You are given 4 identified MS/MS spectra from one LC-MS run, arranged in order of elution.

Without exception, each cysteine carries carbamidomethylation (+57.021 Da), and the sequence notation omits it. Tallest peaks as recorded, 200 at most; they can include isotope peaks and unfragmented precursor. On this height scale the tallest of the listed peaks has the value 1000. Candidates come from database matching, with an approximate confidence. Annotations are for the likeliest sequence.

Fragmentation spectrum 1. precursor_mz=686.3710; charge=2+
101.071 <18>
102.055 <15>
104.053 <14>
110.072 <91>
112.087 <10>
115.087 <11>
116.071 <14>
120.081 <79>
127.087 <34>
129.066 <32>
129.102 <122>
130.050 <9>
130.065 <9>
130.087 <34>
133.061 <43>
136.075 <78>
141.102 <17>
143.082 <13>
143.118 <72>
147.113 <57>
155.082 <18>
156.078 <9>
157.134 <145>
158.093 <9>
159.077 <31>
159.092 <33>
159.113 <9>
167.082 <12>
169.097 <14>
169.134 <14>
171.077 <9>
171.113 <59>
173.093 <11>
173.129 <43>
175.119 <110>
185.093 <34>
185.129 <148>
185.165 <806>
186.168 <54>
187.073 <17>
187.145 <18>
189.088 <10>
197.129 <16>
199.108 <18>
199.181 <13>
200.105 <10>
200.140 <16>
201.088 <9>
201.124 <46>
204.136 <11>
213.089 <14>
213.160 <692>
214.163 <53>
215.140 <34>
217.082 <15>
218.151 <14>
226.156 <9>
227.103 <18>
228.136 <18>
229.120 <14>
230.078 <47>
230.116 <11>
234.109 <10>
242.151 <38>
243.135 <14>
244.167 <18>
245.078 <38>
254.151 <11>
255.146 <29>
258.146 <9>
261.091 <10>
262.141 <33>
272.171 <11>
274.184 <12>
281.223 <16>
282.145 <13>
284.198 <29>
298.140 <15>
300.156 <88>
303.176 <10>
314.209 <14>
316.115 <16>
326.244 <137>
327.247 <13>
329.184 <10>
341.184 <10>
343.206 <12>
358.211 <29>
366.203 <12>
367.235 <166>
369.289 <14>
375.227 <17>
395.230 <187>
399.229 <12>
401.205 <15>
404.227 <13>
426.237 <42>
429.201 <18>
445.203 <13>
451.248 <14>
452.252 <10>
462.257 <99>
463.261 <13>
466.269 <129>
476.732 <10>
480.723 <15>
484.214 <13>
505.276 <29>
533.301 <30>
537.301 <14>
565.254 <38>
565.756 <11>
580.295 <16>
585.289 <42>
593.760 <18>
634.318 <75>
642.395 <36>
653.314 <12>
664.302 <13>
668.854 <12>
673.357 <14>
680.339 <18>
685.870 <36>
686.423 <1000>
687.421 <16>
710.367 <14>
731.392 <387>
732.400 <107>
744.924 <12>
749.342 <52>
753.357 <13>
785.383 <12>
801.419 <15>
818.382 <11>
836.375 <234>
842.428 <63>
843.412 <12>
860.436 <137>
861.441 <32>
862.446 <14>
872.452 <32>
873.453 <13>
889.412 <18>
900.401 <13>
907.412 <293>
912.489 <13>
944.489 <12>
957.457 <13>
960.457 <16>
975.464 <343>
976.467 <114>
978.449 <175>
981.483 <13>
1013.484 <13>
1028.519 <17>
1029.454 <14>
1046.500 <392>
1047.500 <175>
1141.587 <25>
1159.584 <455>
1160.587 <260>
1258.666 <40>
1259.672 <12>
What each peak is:
147.113 y1
262.141 y2
375.227 y3
462.257 y4
731.392 y7
366.203 y7^2+
860.436 y8
975.464 y9
1046.500 y10
1159.584 y11
580.295 y11^2+
213.160 b2
326.244 b3
129.102 y1-H2O
130.087 y1-NH3
842.428 y8-H2O
843.412 y8-NH3
957.457 y9-H2O
185.165 a2
155.082 internal TA-H2O
157.134 internal LA-CO
159.077 internal AS
171.113 internal PT-CO
173.093 internal TA
173.129 internal SL-CO
185.129 internal LA
187.073 internal AD
199.108 internal PT
201.124 internal SL
217.082 internal DE-CO
227.103 internal EP
229.120 internal LD
245.078 internal DE
284.198 internal VLA
300.156 internal LAD
316.115 internal ADE
429.201 internal LADE
585.289 internal PTASLD
102.055 immonium E
186.168 a2 isotope
214.163 b2 isotope
327.247 b3 isotope
463.261 y4 isotope
732.400 y7 isotope
861.441 y8 isotope
862.446 y8 2nd isotope
976.467 y9 isotope
1047.500 y10 isotope
1160.587 y11 isotope
Top candidate: IVLADEPTASLDK
Estimated confidence: confident, 99%
Mods: none
Theoretical neutral mass: 1370.7293 Da
Backbone bonds with an ion: 9 of 12
Order not fixed by the main ion series: I1-V2, P7-A9

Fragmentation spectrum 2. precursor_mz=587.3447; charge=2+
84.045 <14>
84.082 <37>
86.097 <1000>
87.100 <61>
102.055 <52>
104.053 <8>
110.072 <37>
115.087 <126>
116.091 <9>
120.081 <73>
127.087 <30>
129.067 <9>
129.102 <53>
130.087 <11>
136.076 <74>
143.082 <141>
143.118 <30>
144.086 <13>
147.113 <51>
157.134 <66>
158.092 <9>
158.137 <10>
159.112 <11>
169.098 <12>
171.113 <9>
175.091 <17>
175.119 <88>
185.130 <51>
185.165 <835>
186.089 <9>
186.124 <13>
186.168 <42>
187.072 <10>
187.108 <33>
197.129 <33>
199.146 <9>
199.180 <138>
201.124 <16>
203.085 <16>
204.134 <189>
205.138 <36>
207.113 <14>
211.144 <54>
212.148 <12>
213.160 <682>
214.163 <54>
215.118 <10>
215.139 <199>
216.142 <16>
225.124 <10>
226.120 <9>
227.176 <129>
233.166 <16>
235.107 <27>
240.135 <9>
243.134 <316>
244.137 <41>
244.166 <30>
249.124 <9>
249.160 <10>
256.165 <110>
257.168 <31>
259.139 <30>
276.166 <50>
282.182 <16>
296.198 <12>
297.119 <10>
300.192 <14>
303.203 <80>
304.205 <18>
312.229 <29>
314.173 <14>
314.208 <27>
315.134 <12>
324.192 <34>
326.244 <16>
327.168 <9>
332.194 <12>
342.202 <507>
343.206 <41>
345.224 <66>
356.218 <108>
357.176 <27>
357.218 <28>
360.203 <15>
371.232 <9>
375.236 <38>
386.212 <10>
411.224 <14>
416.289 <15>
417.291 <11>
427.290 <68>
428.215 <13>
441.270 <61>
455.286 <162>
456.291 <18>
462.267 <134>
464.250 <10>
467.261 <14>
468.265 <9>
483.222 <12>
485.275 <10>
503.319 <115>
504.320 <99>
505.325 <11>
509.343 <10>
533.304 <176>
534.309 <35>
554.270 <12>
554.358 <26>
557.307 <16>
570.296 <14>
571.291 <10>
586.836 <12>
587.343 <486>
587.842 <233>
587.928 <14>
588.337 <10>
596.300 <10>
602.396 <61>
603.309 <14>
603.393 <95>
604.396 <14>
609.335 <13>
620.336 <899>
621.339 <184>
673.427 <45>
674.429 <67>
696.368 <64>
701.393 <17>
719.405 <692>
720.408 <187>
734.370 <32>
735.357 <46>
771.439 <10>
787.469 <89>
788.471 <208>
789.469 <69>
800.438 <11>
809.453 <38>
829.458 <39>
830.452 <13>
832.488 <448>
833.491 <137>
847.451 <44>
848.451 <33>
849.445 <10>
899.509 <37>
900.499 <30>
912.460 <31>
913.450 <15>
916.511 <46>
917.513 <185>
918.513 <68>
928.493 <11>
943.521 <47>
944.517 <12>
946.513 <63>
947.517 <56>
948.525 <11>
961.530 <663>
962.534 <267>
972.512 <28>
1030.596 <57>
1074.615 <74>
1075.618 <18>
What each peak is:
175.119 y1
276.166 y2
375.236 y3
462.267 y4
620.336 y6
719.405 y7
360.203 y7^2+
832.488 y8
961.530 y9
1074.615 y10
213.160 b2
342.202 b3
455.286 b4
554.358 b5
158.092 y1-NH3
259.139 y2-NH3
603.309 y6-NH3
701.393 y7-H2O
943.521 y9-H2O
324.192 b3-H2O
185.165 a2
314.208 a3
427.290 a4
587.343 p^2+
143.118 internal VA-CO
159.112 internal SV-CO
169.098 internal SV-H2O
171.113 internal VA
187.108 internal SV
201.124 internal VT
215.139 internal LE-CO
225.124 internal LE-H2O
243.134 internal LE
356.218 internal LEL
84.045 immonium E-H2O
86.097 immonium L/I
102.055 immonium E
87.100 immonium L/I isotope
186.168 a2 isotope
214.163 b2 isotope
216.142 internal LE-CO isotope
244.137 internal LE isotope
343.206 b3 isotope
357.218 internal LEL isotope
456.291 b4 isotope
587.842 p^2+ isotope
621.339 y6 isotope
720.408 y7 isotope
833.491 y8 isotope
944.517 y9-H2O isotope
962.534 y9 isotope
1075.618 y10 isotope
Top candidate: VLELVASSVTR
Estimated confidence: probable, 95%
Also possible: VLELVSASVTR (unlikely, 5%)
Mods: none
Theoretical neutral mass: 1172.6765 Da
Backbone bonds with an ion: 9 of 10
Order not fixed by the main ion series: A6-S7
Probably co-isolated: AMYLSGTLYR, charge 2, m/z 587.80; its peaks: b2 203.085, y5 609.335, y6 696.368, y7 809.453, y8 972.512

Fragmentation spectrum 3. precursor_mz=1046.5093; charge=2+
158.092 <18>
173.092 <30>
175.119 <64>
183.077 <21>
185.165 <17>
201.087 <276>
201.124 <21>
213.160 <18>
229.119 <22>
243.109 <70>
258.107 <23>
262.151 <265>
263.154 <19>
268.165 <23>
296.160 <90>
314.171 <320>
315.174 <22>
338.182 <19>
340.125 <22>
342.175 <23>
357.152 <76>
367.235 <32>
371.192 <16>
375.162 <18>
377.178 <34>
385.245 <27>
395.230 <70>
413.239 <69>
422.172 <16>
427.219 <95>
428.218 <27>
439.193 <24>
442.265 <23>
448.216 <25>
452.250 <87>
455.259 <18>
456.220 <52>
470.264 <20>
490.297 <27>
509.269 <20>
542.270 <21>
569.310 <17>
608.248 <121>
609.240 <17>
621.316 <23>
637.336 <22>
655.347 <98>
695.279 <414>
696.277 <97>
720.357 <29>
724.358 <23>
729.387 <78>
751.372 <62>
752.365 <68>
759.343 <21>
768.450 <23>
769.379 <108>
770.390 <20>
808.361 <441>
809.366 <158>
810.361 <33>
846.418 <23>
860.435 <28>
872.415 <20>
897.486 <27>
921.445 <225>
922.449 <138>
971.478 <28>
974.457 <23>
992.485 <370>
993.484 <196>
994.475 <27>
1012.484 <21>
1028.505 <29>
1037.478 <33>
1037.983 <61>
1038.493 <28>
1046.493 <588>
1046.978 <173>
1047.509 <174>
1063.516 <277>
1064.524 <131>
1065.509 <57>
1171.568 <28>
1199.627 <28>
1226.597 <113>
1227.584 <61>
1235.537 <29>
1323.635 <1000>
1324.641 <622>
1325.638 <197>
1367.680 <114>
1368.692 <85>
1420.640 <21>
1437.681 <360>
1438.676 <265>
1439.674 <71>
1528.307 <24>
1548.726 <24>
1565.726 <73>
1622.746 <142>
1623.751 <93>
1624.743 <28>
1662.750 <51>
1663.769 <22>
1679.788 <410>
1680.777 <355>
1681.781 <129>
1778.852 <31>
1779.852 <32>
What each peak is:
175.119 y1
262.151 y2
377.178 y3
448.216 y4
608.248 y5
695.279 y6
808.361 y7
921.445 y8
992.485 y9
1063.516 y10
1226.597 y11
1323.635 y12
1437.681 y13
1565.726 y14
1622.746 y15
1679.788 y16
1778.852 y17
201.087 b2
314.171 b3
413.239 b4
470.264 b5
655.347 b7
769.379 b8
1171.568 b12
158.092 y1-NH3
1420.640 y13-NH3
1548.726 y14-NH3
1662.750 y16-NH3
183.077 b2-H2O
296.160 b3-H2O
395.230 b4-H2O
452.250 b5-H2O
509.269 b6-H2O
637.336 b7-H2O
751.372 b8-H2O
752.365 b8-NH3
1012.484 b10-NH3
173.092 a2
385.245 a4
442.265 a5
185.165 internal LV-CO
201.124 internal LS
213.160 internal LV
243.109 internal QN
342.175 internal VGGQ
357.152 internal GGQN
263.154 y2 isotope
315.174 b3 isotope
696.277 y6 isotope
770.390 b8 isotope
809.366 y7 isotope
922.449 y8 isotope
993.484 y9 isotope
1064.524 y10 isotope
1324.641 y12 isotope
1325.638 y12 2nd isotope
1438.676 y13 isotope
1439.674 y13 2nd isotope
1623.751 y15 isotope
1624.743 y15 2nd isotope
1680.777 y16 isotope
1681.781 y16 2nd isotope
1779.852 y17 isotope
Top candidate: EALVGGQNPYAAILSCADSR
Estimated confidence: confident, 99%
Mods: only the fixed ones
Theoretical neutral mass: 2091.0055 Da
Backbone bonds with an ion: 18 of 19
Order not fixed by the main ion series: E1-A2

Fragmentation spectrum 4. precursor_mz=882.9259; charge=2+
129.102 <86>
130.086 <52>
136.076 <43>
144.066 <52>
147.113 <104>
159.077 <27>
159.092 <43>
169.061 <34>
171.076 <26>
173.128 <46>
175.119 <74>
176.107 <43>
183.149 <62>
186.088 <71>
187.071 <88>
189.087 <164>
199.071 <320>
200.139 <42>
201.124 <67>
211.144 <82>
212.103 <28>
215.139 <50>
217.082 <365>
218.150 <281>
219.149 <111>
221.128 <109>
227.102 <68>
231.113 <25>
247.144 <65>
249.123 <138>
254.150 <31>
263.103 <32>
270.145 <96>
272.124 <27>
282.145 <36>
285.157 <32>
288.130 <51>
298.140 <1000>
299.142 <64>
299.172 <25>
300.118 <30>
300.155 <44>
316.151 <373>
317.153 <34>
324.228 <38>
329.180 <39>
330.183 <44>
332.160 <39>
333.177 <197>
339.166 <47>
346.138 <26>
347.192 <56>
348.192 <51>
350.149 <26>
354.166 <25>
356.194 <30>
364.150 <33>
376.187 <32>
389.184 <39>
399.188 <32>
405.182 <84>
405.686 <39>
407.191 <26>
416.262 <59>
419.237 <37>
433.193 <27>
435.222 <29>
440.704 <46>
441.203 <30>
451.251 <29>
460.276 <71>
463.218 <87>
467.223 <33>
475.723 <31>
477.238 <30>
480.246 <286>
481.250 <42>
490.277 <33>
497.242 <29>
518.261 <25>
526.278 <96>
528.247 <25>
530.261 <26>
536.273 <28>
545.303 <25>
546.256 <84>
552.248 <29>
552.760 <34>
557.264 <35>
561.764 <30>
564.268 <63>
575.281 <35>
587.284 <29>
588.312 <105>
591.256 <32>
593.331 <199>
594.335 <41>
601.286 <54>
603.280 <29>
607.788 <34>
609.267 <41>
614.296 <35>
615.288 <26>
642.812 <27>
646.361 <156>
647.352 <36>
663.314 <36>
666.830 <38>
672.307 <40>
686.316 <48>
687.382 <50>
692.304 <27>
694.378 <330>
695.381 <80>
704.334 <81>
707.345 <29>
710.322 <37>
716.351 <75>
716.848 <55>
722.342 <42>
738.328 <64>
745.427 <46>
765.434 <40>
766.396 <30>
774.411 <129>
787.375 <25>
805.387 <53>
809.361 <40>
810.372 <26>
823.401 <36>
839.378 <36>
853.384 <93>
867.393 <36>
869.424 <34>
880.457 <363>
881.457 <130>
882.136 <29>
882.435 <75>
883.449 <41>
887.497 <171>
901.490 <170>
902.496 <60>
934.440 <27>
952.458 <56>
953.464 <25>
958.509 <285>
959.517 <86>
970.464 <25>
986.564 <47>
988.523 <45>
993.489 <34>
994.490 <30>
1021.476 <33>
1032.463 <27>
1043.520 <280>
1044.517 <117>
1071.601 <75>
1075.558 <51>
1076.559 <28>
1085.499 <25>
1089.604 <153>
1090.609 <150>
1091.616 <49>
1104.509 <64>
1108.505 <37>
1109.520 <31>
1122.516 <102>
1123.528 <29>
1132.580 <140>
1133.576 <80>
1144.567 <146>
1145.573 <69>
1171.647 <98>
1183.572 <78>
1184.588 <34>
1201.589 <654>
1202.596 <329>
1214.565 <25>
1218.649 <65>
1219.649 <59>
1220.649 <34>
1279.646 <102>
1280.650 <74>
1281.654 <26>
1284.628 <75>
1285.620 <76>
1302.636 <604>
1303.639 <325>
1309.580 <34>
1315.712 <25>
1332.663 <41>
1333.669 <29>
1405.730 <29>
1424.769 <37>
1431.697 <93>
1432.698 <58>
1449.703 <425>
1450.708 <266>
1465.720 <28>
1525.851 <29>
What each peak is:
147.113 y1
218.150 y2
333.177 y3
480.246 y4
593.331 y5
694.378 y6
880.457 y7
1043.520 y8
1144.567 y9
1201.589 y10
1302.636 y11
1449.703 y12
217.082 b2
316.151 b3
463.218 b4
564.268 b5
722.342 b7
1285.620 b11
129.102 y1-H2O
130.086 y1-NH3
200.139 y2-H2O
201.124 y2-NH3
1183.572 y10-H2O
1284.628 y11-H2O
642.812 y11-H2O^2+
1431.697 y12-H2O
716.351 y12-H2O^2+
199.071 b2-H2O
298.140 b3-H2O
546.256 b5-H2O
603.280 b6-H2O
867.393 b8-H2O
189.087 a2
435.222 a4
536.273 a5
159.077 internal TG
215.139 internal TL
219.149 internal VF-CO
221.128 internal FT-CO
231.113 internal FT-H2O
247.144 internal VF
249.123 internal FT
263.103 internal FD
330.183 internal TVF-H2O
348.192 internal TVF
350.149 internal YW
376.187 internal LFD
407.191 internal FTGT
477.238 internal TLFD
552.248 internal TYWT
136.076 immonium Y
159.092 immonium W
299.142 b3-H2O isotope
317.153 b3 isotope
481.250 y4 isotope
594.335 y5 isotope
695.381 y6 isotope
716.848 y12-H2O^2+ isotope
881.457 y7 isotope
1044.517 y8 isotope
1145.573 y9 isotope
1202.596 y10 isotope
1303.639 y11 isotope
1432.698 y12-H2O isotope
1450.708 y12 isotope
Top candidate: DTVFTGTYWTLFDAK
Estimated confidence: confident, 99%
Mods: none
Theoretical neutral mass: 1763.8407 Da
Backbone bonds with an ion: 13 of 14
Order not fixed by the main ion series: D1-T2
Probably co-isolated: EGLGQFGSGWVWLEAK, charge 2, m/z 882.44; its peaks: b2 187.071, b3 300.155, y3 347.192, y4 460.276, y5 646.361, y6 745.427, y8 988.523, y9 1075.558, y10 1132.580, y11 1279.646

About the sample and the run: The specimen is from Methylocystis hydrogenophila. Cell pellets lysed by sonication in 2% sodium deoxycholate with TCEP at 95 °C, alkylated with iodoacetamide, digested with LysC and trypsin, SDC removed with TFA, C18 desalted; label-free LC-MS/MS on Q Exactive. Sample conditions: strain: SC2; material: cells. Enzymatic digestion was performed using trypsin. Tandem mass spectra were obtained on Q Exactive.